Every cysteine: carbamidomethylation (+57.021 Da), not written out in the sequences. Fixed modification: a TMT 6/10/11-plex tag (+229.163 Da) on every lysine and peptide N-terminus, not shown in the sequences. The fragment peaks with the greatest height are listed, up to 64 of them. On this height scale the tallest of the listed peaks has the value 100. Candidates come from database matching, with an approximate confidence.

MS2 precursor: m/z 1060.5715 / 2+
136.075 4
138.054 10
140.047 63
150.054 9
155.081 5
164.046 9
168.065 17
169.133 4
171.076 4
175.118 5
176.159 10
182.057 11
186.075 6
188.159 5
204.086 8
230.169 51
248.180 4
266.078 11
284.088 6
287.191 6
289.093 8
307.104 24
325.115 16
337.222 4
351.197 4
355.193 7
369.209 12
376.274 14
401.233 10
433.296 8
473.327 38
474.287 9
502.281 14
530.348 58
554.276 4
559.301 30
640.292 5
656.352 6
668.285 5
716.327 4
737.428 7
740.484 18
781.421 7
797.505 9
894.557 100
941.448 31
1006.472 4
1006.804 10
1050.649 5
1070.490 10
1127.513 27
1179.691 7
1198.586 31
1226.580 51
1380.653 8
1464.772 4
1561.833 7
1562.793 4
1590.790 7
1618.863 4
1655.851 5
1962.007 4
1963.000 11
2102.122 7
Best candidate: GNTGPP[Oxidation]GDEGVPGPIGPK
Confidence in the match: 70%
Competing matches: none of these - 30%
Precursor neutral mass: 2119.128 Da
Ions assigned:
ion	m/z
y7	894.557
y3	530.348
intact tag	230.169
b11	1226.580
y2	473.327
a11	1198.586
b8	941.448
b4	559.301
b10	1127.513
y5	740.484
y1	376.274
b3	502.281
b9	1070.490
b2	401.233
a3	474.287
y6	797.505
b13	1380.653
y10	1179.691
y14	1561.833
b15	1590.790
y14++	781.421
b1	287.191
b5	656.352
internal GP	155.081
y9	1050.649
y13	1464.772
a15	1562.793
internal P[Oxidation]G	171.076
y15	1618.863

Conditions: Origin (species): Nematostella vectensis. Sample details: material: decellularized mesoglea (extracellular matrix). The peptides come from proteins digested with trypsin. Analysis was carried out on Q Exactive.